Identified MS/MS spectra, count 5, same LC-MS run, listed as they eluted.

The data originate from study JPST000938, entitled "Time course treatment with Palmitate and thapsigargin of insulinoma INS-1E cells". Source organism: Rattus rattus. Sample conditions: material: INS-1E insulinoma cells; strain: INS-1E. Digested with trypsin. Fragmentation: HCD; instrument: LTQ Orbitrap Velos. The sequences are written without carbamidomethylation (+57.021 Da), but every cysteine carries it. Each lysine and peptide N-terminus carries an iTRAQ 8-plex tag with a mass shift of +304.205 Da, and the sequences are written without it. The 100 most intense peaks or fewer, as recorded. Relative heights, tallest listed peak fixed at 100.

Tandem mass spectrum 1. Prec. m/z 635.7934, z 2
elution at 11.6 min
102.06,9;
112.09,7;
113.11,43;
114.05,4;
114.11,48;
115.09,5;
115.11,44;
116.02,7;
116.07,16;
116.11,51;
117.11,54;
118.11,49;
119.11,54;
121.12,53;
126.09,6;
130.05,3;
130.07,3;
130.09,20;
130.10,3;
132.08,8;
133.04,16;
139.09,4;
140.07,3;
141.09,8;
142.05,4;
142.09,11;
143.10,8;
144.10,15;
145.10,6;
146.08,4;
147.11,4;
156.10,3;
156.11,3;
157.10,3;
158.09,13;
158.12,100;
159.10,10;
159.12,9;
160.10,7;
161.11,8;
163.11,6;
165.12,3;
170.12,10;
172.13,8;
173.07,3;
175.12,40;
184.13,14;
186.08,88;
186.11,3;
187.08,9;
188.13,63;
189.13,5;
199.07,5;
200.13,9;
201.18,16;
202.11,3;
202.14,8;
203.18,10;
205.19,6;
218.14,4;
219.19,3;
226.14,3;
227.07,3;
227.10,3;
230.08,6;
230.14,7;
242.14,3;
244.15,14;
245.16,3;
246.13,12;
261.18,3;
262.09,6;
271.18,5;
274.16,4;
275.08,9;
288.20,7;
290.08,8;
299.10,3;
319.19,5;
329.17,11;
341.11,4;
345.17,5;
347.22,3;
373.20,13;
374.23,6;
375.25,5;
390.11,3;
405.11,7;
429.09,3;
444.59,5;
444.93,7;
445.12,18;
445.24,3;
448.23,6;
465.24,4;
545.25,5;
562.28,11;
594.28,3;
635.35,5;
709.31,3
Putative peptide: CEDNCIR, probability 90%
Protein: Glutaryl-CoA dehydrogenase, mitochondrial (Gcdh, A6IY64); Protein positions: 237-243
Ion assignments: 175.12 is y1, 288.20 is y2, 448.23 is y3, 562.28 is y4, 465.24 is b1, 594.28 is b2, 709.31 is b3, 158.09 is y1-NH3, 271.18 is y2-NH3, 545.25 is y4-NH3, 102.06 is Imm-E, 112.09 is Imm-R-NH3, 133.04 is Imm-C(cam), 113.11 is reporter, 114.11 is reporter, 115.11 is reporter, 116.11 is reporter, 117.11 is reporter, 118.11 is reporter, 119.11 is reporter, 121.12 is reporter

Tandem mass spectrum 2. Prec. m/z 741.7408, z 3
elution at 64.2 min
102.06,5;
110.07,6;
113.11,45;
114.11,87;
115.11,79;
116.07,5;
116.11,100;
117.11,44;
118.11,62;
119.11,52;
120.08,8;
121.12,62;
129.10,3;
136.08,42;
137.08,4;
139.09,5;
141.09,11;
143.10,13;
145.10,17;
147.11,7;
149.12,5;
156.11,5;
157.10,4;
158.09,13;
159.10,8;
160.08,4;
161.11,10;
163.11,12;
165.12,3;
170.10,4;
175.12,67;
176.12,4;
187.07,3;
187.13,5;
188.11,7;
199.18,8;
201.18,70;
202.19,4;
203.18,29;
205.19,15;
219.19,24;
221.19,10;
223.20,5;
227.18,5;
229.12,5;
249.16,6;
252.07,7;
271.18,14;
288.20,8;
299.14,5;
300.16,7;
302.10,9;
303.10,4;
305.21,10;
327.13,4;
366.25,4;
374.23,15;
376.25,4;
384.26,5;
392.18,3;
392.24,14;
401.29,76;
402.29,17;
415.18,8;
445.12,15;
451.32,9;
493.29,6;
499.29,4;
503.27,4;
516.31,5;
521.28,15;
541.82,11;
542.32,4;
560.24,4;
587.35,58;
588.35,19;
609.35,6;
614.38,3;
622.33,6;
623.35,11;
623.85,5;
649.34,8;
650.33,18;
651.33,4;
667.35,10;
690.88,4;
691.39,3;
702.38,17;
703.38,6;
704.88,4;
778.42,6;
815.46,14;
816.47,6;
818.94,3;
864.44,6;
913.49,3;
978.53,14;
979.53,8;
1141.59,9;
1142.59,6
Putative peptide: SEEKYYIDADLLR, probability 99%
Protein: Nuclear pore complex protein Nup54 (Nup54, P70582); Protein positions: 452-464
Ion assignments: 175.12 is y1, 288.20 is y2, 401.29 is y3, 516.31 is y4, 587.35 is y5, 702.38 is y6, 815.46 is y7, 978.53 is y8, 1141.59 is y9, 392.24 is b1, 521.28 is b2, 650.33 is b3, 541.82 is b4++, 623.35 is b5++, 704.88 is b6++, 818.94 is b8++, 158.09 is y1-NH3, 271.18 is y2-NH3, 384.26 is y3-NH3, 499.29 is y4-NH3, 503.27 is b2-H2O, 493.29 is a2, 622.33 is a3, 187.07 is int. DA, 199.18 is int. LL-CO, 227.18 is int. LL, 229.12 is int. ID, 299.14 is int. YY-CO, 300.16 is int. IDA, 302.10 is int. DAD, 327.13 is int. YY, 392.18 is int. YID, 415.18 is int. IDAD, 691.39 is int. EEK, 102.06 is Imm-E, 136.08 is Imm-Y, 305.21 is intact tag, 113.11 is reporter, 114.11 is reporter, 115.11 is reporter, 116.11 is reporter, 117.11 is reporter, 118.11 is reporter, 119.11 is reporter, 121.12 is reporter, 137.08 is Imm-Y iso1, 176.12 is y1 iso1, 303.10 is int. DAD iso1, 402.29 is y3 iso1, 542.32 is b4++ iso1, 588.35 is y5 iso1, 623.85 is b5++ iso1, 651.33 is b3 iso1, 703.38 is y6 iso1, 816.47 is y7 iso1, 979.53 is y8 iso1, 1142.59 is y9 iso1

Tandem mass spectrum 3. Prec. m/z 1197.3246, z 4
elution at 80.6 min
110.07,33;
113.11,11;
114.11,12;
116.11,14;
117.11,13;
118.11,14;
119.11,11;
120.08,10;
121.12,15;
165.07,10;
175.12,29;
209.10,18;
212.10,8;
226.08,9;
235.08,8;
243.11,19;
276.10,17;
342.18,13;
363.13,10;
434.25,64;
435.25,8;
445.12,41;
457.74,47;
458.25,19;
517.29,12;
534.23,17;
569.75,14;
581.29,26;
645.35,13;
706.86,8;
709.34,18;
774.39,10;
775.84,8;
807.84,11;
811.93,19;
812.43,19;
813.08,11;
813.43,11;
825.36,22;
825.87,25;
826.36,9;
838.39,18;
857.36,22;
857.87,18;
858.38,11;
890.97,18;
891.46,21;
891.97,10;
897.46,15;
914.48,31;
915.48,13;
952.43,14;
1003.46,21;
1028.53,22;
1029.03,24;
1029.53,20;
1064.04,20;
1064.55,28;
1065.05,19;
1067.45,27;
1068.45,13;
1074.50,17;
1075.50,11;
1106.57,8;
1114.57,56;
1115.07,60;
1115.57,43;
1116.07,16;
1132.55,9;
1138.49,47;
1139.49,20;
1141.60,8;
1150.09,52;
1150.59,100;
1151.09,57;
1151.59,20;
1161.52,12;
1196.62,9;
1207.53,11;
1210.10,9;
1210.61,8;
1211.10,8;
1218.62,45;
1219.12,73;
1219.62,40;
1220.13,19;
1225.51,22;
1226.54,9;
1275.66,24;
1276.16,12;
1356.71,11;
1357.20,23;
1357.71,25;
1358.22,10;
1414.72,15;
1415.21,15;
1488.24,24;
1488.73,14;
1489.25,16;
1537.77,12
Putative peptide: EM[+15.9949]QENDASM[+15.9949]QNVVFDYLHATAFQGTPLAQAVEGPSENVRR, probability 99%
Protein: Cytochrome b-c1 complex subunit 1, mitochondrial (Uqcrc1, Q68FY0); Protein positions: 171-210
Ion assignments: 175.12 is y1, 914.48 is y8, 457.74 is y8++, 706.86 is y13++, 811.93 is y15++, 890.97 is y17++, 1028.53 is y19++, 1064.04 is y20++, 1114.57 is y21++, 1150.09 is y22++, 1218.62 is y23++, 1356.71 is y25++, 434.25 is b1, 581.29 is b2, 709.34 is b3, 838.39 is b4, 952.43 is b5, 1067.45 is b6, 1138.49 is b7, 1225.51 is b8, 897.46 is y8-NH3, 1210.10 is y23-NH3++, 517.29 is b2-CH4SO, 645.35 is b3-CH4SO, 774.39 is b4-CH4SO, 1003.46 is b6-CH4SO, 1074.50 is b7-CH4SO, 1161.52 is b8-CH4SO, 1207.53 is b8-H2O, 209.10 is int. HA, 235.08 is int. SM[+15.9949], 243.11 is int. QN, 276.10 is int. M[+15.9949]Q, 342.18 is int. QNV, 363.13 is int. SM[+15.9949]Q, 110.07 is Imm-H, 113.11 is reporter, 114.11 is reporter, 116.11 is reporter, 117.11 is reporter, 118.11 is reporter, 119.11 is reporter, 121.12 is reporter, 435.25 is b1 iso1, 458.25 is y8++ iso1, 812.43 is y15++ iso1, 891.46 is y17++ iso1, 891.97 is y17++ iso2, 915.48 is y8 iso1, 1029.03 is y19++ iso1, 1029.53 is y19++ iso2, 1064.55 is y20++ iso1, 1065.05 is y20++ iso2, 1068.45 is b6 iso1, 1075.50 is b7-CH4SO iso1, 1115.07 is y21++ iso1, 1115.57 is y21++ iso2, 1116.07 is y21++ iso3, 1139.49 is b7 iso1, 1150.59 is y22++ iso1, 1151.09 is y22++ iso2, 1151.59 is y22++ iso3, 1210.61 is y23-NH3++ iso1, 1211.10 is y23-NH3++ iso2, 1219.12 is y23++ iso1, 1219.62 is y23++ iso2, 1220.13 is y23++ iso3, 1357.20 is y25++ iso1, 1357.71 is y25++ iso2, 1358.22 is y25++ iso3

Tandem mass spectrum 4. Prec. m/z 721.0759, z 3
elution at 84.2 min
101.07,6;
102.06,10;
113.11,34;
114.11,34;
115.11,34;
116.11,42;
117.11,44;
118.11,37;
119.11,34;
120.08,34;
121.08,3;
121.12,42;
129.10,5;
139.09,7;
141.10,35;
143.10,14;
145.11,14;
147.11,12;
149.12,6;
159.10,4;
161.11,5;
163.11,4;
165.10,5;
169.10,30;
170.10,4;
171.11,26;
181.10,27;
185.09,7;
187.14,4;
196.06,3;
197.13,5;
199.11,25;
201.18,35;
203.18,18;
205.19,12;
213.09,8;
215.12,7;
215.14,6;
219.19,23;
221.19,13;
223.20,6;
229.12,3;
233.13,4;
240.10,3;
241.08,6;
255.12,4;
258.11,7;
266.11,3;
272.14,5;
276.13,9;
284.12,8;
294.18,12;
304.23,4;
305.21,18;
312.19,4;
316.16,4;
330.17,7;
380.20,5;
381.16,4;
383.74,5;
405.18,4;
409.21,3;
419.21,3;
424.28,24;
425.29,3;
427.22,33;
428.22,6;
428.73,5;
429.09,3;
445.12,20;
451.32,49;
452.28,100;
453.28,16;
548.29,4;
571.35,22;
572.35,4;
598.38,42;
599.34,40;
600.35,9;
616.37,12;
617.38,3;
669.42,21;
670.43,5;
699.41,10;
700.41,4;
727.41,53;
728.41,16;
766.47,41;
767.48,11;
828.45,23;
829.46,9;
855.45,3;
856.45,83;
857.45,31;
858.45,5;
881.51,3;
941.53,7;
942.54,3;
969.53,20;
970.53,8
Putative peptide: FFQELPTLDPAFK, probability 99%
Protein: Pyridoxal-dependent decarboxylase domain-containing protein 1 (Pdxdc1, A0A1W2Q6L1); Protein positions: 431-443
Ion assignments: 451.32 is y1, 598.38 is y2, 669.42 is y3, 766.47 is y4, 383.74 is y4++, 881.51 is y5, 452.28 is b1, 599.34 is b2, 727.41 is b3, 856.45 is b4, 969.53 is b5, 424.28 is a1, 571.35 is a2, 699.41 is a3, 828.45 is a4, 941.53 is a5, 141.10 is int. PA-CO, 169.10 is int. PA, 171.11 is int. PT-CO, 181.10 is int. PT-H2O, 185.09 is int. DP-CO, 187.14 is int. TL-CO, 197.13 is int. TL-H2O, 199.11 is int. PT, 213.09 is int. DP, 215.14 is int. TL, 229.12 is int. LD, 240.10 is int. QE-H2O, 258.11 is int. QE, 276.13 is int. FQ, 284.12 is int. DPA, 294.18 is int. LPT-H2O, 312.19 is int. LPT, 316.16 is int. PAF, 330.17 is int. TLD, 405.18 is int. FQE, 427.22 is int. PTLD, 101.07 is Imm-Q, 102.06 is Imm-E, 305.21 is intact tag, 113.11 is reporter, 114.11 is reporter, 115.11 is reporter, 116.11 is reporter, 117.11 is reporter, 118.11 is reporter, 119.11 is reporter, 121.12 is reporter, 170.10 is int. PA iso1, 425.29 is a1 iso1, 428.22 is int. PTLD iso1, 453.28 is b1 iso1, 572.35 is a2 iso1, 600.35 is b2 iso1, 670.43 is y3 iso1, 700.41 is a3 iso1, 728.41 is b3 iso1, 767.48 is y4 iso1, 829.46 is a4 iso1, 857.45 is b4 iso1, 858.45 is b4 iso2, 942.54 is a5 iso1, 970.53 is b5 iso1

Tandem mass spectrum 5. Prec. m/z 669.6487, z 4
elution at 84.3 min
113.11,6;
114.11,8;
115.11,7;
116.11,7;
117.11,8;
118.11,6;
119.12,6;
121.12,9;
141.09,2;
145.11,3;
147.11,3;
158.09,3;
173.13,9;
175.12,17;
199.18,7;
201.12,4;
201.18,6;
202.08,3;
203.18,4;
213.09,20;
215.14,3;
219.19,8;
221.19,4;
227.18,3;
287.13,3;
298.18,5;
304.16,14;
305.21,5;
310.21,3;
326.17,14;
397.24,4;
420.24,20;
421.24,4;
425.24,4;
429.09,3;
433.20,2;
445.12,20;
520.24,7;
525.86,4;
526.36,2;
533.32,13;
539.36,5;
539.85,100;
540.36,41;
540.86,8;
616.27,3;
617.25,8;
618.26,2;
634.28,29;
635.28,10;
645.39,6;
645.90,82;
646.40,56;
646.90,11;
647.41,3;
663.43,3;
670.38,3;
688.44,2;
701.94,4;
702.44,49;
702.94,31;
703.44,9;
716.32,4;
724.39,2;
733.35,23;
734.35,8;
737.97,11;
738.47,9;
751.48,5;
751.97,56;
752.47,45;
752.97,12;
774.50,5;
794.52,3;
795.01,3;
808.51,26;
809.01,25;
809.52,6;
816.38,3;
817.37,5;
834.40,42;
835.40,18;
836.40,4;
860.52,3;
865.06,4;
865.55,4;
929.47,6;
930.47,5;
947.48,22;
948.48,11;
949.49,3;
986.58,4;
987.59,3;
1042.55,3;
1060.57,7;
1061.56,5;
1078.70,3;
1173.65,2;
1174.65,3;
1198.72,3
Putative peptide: DLLKPDLVLLLTVNSEER, probability 99%
Protein: UMP-CMP kinase 2, mitochondrial (Cmpk2, D3ZC63); Protein positions: 365-382
Ion assignments: 175.12 is y1, 304.16 is y2, 433.20 is y3, 520.24 is y4, 634.28 is y5, 733.35 is y6, 834.40 is y7, 947.48 is y8, 1060.57 is y9, 1173.65 is y10, 420.24 is b1, 533.32 is b2, 1078.70 is b4, 539.85 is b4++, 645.90 is b6++, 702.44 is b7++, 751.97 is b8++, 808.51 is b9++, 865.06 is b10++, 158.09 is y1-NH3, 287.13 is y2-NH3, 616.27 is y5-H2O, 617.25 is y5-NH3, 716.32 is y6-NH3, 816.38 is y7-H2O, 817.37 is y7-NH3, 929.47 is y8-H2O, 1042.55 is y9-H2O, 173.13 is int. TV-CO, 199.18 is int. LL-CO, 201.12 is int. TV, 202.08 is int. NS, 213.09 is int. PD, 215.14 is int. LT, 227.18 is int. LL, 326.17 is int. PDL, 425.24 is int. PDLV, 645.39 is int. KPD, 305.21 is intact tag, 113.11 is reporter, 114.11 is reporter, 115.11 is reporter, 116.11 is reporter, 117.11 is reporter, 118.11 is reporter, 119.12 is reporter, 121.12 is reporter, 421.24 is b1 iso1, 540.36 is b4++ iso1, 540.86 is b4++ iso2, 618.26 is y5-NH3 iso1, 635.28 is y5 iso1, 646.40 is b6++ iso1, 646.90 is b6++ iso2, 702.94 is b7++ iso1, 703.44 is b7++ iso2, 734.35 is y6 iso1, 752.47 is b8++ iso1, 752.97 is b8++ iso2, 809.01 is b9++ iso1, 809.52 is b9++ iso2, 835.40 is y7 iso1, 836.40 is y7 iso2, 865.55 is b10++ iso1, 930.47 is y8-H2O iso1, 948.48 is y8 iso1, 949.49 is y8 iso2, 1061.56 is y9 iso1, 1174.65 is y10 iso1